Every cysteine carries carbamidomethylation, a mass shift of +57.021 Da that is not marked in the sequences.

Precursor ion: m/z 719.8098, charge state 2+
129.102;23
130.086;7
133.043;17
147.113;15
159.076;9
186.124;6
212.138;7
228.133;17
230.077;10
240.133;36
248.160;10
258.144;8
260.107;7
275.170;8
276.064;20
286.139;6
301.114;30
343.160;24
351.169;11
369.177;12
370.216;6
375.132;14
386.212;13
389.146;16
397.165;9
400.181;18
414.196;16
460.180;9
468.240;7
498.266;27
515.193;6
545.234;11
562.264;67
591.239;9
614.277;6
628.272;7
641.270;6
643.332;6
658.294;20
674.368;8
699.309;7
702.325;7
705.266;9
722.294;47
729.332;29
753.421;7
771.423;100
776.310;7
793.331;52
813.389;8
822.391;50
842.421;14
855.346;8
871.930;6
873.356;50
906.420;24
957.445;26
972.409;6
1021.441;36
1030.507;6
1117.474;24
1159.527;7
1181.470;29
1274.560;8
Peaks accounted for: 129.102 (y1-H2O) | 130.086 (y1-NH3) | 133.043 (imm C(cam)) | 147.113 (y1) | 159.076 (b2) | 240.133 (b3-H2O) | 258.144 (b3) | 351.169 (y3) | 375.132 (internal VCD) | 389.146 (internal CDL) | 397.165 (y7++) | 498.266 (y5-CH4SO) | 515.193 (b5-H2O) | 545.234 (y5-NH3) | 562.264 (y5) | 591.239 (y10++) | 628.272 (b6-H2O) | 658.294 (y6-CH4SO) | 699.309 (b7-H2O) | 705.266 (y6-NH3) | 722.294 (y6) | 729.332 (y7-CH4SO) | 776.310 (y7-NH3) | 793.331 (y7) | 842.421 (y8-CH4SO) | 906.420 (y8) | 957.445 (y9-CH4SO) | 1021.441 (y9) | 1117.474 (y10-CH4SO) | 1181.470 (y10)
Best candidate: GTVCDLACPNGM[+15.9949]K (0.99)
Chemical formula: C56H95N17O21S3
Calculated monoisotopic mass: 1437.6051 Da
Precursor error: -0.0 ppm
Explained intensity: 54%
Observed mass: 1437.605 Da
Residues whose order the peaks leave open: G1-T2, P9-N10, G11-M12

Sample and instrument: Proteolysis: trypsin. Tandem mass spectra were obtained by HCD.